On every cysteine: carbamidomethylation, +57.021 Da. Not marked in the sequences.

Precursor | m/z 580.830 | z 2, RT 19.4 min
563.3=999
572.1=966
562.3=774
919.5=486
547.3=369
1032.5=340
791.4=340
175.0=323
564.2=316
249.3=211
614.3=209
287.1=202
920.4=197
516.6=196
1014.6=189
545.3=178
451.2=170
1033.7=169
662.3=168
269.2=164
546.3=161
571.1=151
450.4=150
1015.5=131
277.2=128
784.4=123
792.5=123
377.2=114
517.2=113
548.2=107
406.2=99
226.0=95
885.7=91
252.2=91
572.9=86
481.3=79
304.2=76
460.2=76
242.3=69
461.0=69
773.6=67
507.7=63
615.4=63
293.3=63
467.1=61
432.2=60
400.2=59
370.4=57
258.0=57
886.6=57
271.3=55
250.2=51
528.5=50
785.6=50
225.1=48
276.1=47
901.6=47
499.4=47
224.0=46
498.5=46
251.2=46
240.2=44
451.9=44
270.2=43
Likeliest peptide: KLKEDGITEK
Conf.: 0.99
Modified residues: none
Explained intensity: 44%
Cleavages seen: 8 of 9
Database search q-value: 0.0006
From protein: Putative Zn-dependent peptidase (HNR31_000712, A0A7V9Z4K1)
Protein positions: 320-329
Stretches of unproven order: G6-I7
Fragment matches:
572.1  prec-H2O^2
919.5  y8
547.3  y5
1032.5  y9
791.4  y7
614.3  b5
920.4  y8+i
1014.6  b9
451.2  y8-H2O^2
1033.7  y9+i
662.3  y6
784.4  b7
792.5  y7+i
377.2  y3
548.2  y5+i
481.3  b4-H2O
460.2  y8^2
242.3  b2
615.4  b5+i
785.6  b7+i
225.1  b2-NH3
276.1  y2
901.6  y8-H2O
499.4  b4

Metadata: The sample is from Thermaerobacillus caldiproteolyticus. Conditions of this sample: strain: 1A02591; material: culture supernatant (secretome); medium: casein medium (0.3% casein, 0.2% yeast extract, artificial seawater, pH 7.5); time: 12 h growth at 55°C; extract: TCA/acetone precipitated proteins, trypsin digest; genome: JAEILW000000000. The sample was digested using trypsin. The peptide ions were fragmented by CID; the mass spectrometer was LTQ Orbitrap Elite. The fragment scans are low resolution (about ±0.5 m/z).